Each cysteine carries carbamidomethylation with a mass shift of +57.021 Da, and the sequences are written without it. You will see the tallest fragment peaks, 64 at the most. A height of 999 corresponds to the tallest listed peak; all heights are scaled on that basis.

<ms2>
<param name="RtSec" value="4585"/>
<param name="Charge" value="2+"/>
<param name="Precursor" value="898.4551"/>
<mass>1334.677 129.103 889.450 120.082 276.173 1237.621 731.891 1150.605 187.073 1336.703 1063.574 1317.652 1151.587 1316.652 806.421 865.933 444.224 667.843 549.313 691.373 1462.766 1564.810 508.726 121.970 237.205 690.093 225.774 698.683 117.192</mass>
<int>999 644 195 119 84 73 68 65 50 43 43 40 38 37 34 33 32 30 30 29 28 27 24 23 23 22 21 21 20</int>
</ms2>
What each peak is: 549.313 (y4), 806.421 (y6), 1063.574 (y9), 1150.605 (y10), 1237.621 (y11), 1334.677 (y12), 667.843 (y12²⁺), 1462.766 (y13), 731.891 (y13²⁺), 187.073 (b2), 1316.652 (y12-H2O), 1317.652 (y12-NH3), 444.224 (b4-H2O), 889.450 (precursor-H2O²⁺), 276.173 (internal FK), 120.082 (F immonium)
Peptide call: EGFKPSSGTVQELNFR
P(correct): 99%
Precursor error: +3.1 ppm
Matched intensity: 67%
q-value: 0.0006
Measured neutral mass: 1794.896 Da
Cleavage: one end was not made by the enzyme
Residues whose order the peaks leave open: E1-G2, G8-V10, Q11-E12, L13-R16

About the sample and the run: Sample: Homo sapiens. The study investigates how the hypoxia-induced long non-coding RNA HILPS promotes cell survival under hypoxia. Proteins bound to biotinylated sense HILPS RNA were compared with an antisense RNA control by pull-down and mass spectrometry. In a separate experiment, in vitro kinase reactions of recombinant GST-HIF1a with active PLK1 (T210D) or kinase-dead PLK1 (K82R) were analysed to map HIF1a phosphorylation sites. Sample details: material: RNA pull-down eluate; treatment: bait: biotinylated antisense HILPS RNA (control). Enzyme used for proteolysis: trypsin. These are HCD spectra acquired on Q Exactive.